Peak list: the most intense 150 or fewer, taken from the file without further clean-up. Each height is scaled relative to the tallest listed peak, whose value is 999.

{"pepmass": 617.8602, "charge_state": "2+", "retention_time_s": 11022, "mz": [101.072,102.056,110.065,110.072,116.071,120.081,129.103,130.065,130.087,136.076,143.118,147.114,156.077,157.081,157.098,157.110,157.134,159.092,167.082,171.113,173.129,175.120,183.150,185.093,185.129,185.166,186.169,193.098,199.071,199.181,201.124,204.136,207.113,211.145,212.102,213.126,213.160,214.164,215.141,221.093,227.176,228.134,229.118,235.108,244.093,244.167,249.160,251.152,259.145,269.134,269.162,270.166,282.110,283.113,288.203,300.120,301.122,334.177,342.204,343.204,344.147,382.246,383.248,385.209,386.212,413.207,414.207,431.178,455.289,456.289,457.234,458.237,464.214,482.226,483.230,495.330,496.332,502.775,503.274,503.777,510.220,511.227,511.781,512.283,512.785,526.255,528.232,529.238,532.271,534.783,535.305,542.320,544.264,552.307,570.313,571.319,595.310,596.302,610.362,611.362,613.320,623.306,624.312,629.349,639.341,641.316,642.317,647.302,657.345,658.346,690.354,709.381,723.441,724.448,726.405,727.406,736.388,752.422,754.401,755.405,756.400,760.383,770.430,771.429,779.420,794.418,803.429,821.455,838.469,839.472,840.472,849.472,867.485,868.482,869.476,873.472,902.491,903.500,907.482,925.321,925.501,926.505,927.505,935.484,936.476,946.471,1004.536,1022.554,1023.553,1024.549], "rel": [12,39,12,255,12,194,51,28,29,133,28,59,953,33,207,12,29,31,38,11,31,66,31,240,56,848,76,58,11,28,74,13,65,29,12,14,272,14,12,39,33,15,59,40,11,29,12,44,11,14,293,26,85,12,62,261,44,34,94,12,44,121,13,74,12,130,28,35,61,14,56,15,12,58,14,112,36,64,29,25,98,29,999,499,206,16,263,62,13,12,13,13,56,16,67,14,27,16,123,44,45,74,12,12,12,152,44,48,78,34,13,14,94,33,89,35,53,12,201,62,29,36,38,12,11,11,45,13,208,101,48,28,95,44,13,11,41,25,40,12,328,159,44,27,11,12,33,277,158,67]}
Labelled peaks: 156.077 = y1 | 269.162 = y2 | 382.246 = y3 | 495.330 = y4 | 610.362 = y5 | 723.441 = y6 | 838.469 = y7 | 925.501 = y8 | 1022.554 = y9 | 511.781 = y9++ | 213.160 = b2 | 251.152 = y2-H2O | 1004.536 = y9-H2O | 502.775 = y9-H2O++ | 185.166 = a2 | 157.098 = int PS-CO | 167.082 = int PS-H2O | 183.150 = int LP-CO | 185.093 = int PS | 199.181 = int LL-CO | 201.124 = int DL-CO | 211.145 = int LP | 227.176 = int LL | 229.118 = int DL | 282.110 = int PSD-H2O | 300.120 = int PSD | 342.204 = int LDL | 344.147 = int DLD | 413.207 = int LPSD | 431.178 = int SDLD | 455.289 = int LDLL | 457.234 = int DLDL | 528.232 = int PSDLD | 641.316 = int PSDLDL | 110.072 = imm. H | 157.081 = y1 isotope | 186.169 = a2 isotope | 214.164 = b2 isotope | 270.166 = y2 isotope | 283.113 = int PSD-H2O isotope | 301.122 = int PSD isotope | 343.204 = int LDL isotope | 383.248 = y3 isotope | 414.207 = int LPSD isotope | 456.289 = int LDLL isotope | 458.237 = int DLDL isotope | 496.332 = y4 isotope | 503.274 = y9-H2O++ isotope | 503.777 = y9-H2O++ 2nd isotope | 512.283 = y9++ isotope | 512.785 = y9++ 2nd isotope | 529.238 = int PSDLD isotope | 611.362 = y5 isotope | 642.317 = int PSDLDL isotope | 724.448 = y6 isotope | 839.472 = y7 isotope | 840.472 = y7 2nd isotope | 926.505 = y8 isotope | 927.505 = y8 2nd isotope | 1023.553 = y9 isotope | 1024.549 = y9 2nd isotope
Match: VLPSDLDLLLH [0.99]
PTMs: none
Formula: C57H95N13O17
Calculated monoisotopic mass: 1233.6969 Da
Precursor error: +7.2 ppm
Matched intensity: 73%
Neutral mass: 1233.706 Da

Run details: Organism of origin: Homo sapiens. Experimental condition: method: Q Exactive, LC-MS/MS. For these spectra the fragmentation method was HCD.